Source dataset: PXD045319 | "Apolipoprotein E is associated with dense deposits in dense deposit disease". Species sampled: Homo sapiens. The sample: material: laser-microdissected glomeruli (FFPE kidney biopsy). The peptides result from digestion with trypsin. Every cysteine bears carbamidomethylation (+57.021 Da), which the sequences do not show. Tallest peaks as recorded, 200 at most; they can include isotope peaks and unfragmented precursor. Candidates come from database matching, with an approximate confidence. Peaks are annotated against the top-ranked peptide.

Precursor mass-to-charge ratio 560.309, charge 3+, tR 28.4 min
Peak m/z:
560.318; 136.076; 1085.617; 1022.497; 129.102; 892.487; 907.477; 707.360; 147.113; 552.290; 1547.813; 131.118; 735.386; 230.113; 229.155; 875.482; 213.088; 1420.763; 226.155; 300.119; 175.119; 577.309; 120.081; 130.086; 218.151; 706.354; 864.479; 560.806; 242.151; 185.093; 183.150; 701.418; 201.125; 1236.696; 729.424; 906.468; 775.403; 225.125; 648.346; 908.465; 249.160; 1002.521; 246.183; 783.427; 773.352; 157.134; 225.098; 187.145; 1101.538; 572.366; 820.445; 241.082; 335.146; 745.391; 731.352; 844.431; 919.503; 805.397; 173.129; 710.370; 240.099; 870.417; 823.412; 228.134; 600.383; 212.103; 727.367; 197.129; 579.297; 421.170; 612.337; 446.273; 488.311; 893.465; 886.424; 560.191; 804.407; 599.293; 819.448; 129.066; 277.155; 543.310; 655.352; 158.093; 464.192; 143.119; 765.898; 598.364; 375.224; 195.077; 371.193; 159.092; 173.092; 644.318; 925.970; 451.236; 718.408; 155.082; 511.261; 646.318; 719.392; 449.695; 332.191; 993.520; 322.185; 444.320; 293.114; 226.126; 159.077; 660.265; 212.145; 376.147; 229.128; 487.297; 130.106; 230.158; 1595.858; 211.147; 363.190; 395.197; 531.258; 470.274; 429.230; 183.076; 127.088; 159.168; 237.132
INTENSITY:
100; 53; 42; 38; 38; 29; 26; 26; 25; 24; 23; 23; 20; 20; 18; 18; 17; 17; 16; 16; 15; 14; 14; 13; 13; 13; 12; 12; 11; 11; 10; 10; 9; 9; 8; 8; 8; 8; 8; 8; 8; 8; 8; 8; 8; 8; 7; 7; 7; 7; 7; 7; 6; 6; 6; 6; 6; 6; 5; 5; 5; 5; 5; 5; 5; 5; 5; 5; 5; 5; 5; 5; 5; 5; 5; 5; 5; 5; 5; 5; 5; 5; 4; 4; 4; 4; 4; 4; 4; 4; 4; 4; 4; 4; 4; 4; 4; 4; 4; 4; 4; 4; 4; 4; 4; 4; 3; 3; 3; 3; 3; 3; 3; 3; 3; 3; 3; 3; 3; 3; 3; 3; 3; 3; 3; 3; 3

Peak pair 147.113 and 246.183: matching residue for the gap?
Observed difference: 99.070. Matching residue: valine (V). Residue mass: 99.068.

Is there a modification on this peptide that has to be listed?
Yes, it carries deamidation on Q13.

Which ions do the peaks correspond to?
147.11 is y1 +K | 246.18 is y2 +V | 375.22 is y3 +Q[Deamidated] | 488.31 is y4 +I | 875.48 is y8 | 1085.62 is y10 +PL | 543.31 is y10^2 | 655.35 is y12^2 +SH | 719.39 is y13^2 +Q | 783.43 is y14^2 +Q | 242.15 is b2 +LQ | 129.10 is y1-H2O | 130.09 is y1-NH3 | 229.16 is y2-NH3 | 1420.76 is y13-NH3 | 710.37 is y13-H2O^2 | 1547.81 is y14-H2O | 225.13 is b2-NH3 | 371.19 is int(QIQ[Deamidated]) | 130.11 is y1-H2O M+1 | 230.16 is y2-NH3 M+1

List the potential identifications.
LQQSHPLSATQIQ[Deamidated]VK
Estimated confidence: high

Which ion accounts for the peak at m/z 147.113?
The ion y1 accounts for m/z 147.113: the last residue (K), charge 1+.